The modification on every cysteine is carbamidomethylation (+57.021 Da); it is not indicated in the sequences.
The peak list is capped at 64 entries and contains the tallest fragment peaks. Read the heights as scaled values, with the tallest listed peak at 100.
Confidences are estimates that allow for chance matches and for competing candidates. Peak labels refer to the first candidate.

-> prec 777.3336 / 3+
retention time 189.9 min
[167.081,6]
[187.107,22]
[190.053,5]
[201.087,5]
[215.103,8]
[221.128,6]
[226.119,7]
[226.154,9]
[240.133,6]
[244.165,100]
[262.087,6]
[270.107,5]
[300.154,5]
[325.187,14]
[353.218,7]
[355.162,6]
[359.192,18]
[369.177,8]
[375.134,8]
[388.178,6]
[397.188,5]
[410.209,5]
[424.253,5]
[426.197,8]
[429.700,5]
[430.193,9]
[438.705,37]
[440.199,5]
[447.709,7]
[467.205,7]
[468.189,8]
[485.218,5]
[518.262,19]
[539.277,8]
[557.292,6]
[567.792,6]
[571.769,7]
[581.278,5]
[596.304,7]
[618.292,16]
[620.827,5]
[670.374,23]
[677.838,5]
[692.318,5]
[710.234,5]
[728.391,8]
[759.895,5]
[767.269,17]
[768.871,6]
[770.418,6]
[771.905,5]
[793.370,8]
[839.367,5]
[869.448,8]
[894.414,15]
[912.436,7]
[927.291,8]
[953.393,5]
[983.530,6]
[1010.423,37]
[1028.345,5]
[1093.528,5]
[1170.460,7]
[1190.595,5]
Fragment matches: {"internal-VD-CO": 187.107, "internal-VD": 215.103, "b2": 226.119, "y2-H2O": 226.154, "y2": 244.165, "internal-TC": 262.087, "b3": 325.187, "y3": 359.192, "internal-CVD": 375.134, "b4-H2O": 467.205, "b4-NH3": 468.189, "b4": 485.218, "y5": 618.292, "b6-H2O": 692.318, "b7-H2O": 793.370, "b8-H2O": 894.414, "y8": 953.393, "y9": 1010.423, "y10": 1170.460}
Best hit: QPVCPQTTFTCGN[Deamidated]GYCVDPK
Assignment confidence: 80%
Competing matches: another sequence or form 20%
Measured neutral mass: 2328.979 Da

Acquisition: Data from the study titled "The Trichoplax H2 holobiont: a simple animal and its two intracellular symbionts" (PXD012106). The sample material stems from Trichoplax sp. H2. Sample conditions: material: whole animals. The proteins were cleaved with trypsin. Mass spectrometer Q Exactive, fragmentation HCD.